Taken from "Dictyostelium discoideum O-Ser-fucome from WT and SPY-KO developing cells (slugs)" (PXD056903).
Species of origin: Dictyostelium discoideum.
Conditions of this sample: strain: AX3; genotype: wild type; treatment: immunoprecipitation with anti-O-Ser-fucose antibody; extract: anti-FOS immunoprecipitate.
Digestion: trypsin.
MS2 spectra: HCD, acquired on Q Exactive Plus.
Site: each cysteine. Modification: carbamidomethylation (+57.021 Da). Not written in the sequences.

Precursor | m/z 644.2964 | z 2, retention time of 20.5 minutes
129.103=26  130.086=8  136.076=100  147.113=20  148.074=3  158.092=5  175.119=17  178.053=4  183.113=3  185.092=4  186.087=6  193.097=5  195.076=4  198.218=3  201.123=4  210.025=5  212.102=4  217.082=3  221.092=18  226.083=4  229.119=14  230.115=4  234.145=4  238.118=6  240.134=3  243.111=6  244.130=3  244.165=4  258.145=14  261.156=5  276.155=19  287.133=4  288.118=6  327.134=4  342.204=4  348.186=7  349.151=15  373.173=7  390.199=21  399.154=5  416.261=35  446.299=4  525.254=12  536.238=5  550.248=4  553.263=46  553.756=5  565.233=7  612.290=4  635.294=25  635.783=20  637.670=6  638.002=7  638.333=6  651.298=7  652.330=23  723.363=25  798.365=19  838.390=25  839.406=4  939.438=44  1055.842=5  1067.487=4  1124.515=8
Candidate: YGQTDAVYNEK
How sure: confident, 99%
Could also be: none close
Mods: none; Precursor mass error: +0.3 ppm; Matched intensity: 71%; Bonds covered: 10 of 10; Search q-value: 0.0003; From protein: NAD-dependent epimerase/dehydratase family protein (DDB_G0276473, Q86HU8); Taxon: Dictyostelium discoideum; Residues the ladder does not order: none
Peak annotations: y(1) = 147.113 | y(2) = 276.155 | y(3) = 390.199 | y(4) = 553.263 | y(5) = 652.330 | y(6) = 723.363 | y(7) = 838.390 | y(8) = 939.438 | y(9) = 1067.487 | y(10) = 1124.515 | b(2) = 221.092 | b(3) = 349.151 | b(5) = 565.233 | y(1)-H2O = 129.103 | y(1)-NH3 = 130.086 | y(2)-H2O = 258.145 | y(3)-NH3 = 373.173 | y(4)-NH3 = 536.238 | y(9)-H2O^2 = 525.254 | y(10)-H2O^2 = 553.756 | a(2) = 193.097 | precursor-H2O^2 = 635.294 | precursor-NH3^2 = 635.783 | internal GQ-CO = 158.092 | internal GQ = 186.087 | internal QT-H2O = 212.102 | internal TD = 217.082 | internal QT = 230.115 | internal GQT = 287.133 | internal TDA = 288.118 | immonium Y = 136.076
Probably co-isolated: LDNM[+15.9949]FTSDSNK (2+, m/z 644.28): b(2) = 229.119 | y(2) = 261.156 | y(3) = 348.186 | y(5) = 550.248 | y(6) = 651.298 | y(7) = 798.365